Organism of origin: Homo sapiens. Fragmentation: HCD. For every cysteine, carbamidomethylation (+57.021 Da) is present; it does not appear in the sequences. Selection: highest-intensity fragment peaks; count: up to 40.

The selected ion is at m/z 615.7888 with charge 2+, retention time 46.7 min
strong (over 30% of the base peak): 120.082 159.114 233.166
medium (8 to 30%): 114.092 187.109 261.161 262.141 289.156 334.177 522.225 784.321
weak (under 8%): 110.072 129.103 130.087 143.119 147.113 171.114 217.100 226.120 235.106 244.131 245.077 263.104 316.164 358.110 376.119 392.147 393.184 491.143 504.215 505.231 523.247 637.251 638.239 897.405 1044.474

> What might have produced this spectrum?
SVFIFDEMDK 99%

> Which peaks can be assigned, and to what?
120.082 -> F immonium, 129.103 -> y1-H2O, 130.087 -> y1-NH3, 147.113 -> y1, 159.114 -> a2, 187.109 -> b2, 233.166 -> internal-FI-CO, 244.131 -> y2-H2O, 245.077 -> internal-DE, 261.161 -> internal-FI, 262.141 -> y2, 263.104 -> internal-FD, 316.164 -> b3-H2O, 334.177 -> b3, 358.110 -> internal-DEM-H2O, 376.119 -> internal-DEM, 392.147 -> internal-FDE, 393.184 -> y3, 491.143 -> internal-DEMD, 504.215 -> y4-H2O, 505.231 -> internal-IFDE, 522.225 -> y4, 637.251 -> y5, 784.321 -> y6, 897.405 -> y7, 1044.474 -> y8

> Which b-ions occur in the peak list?
b2 and b3.

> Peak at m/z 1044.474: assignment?
The m/z 1044.474 peak is y8, meaning the last 8 residues (FIFDEMDK), charge 1+.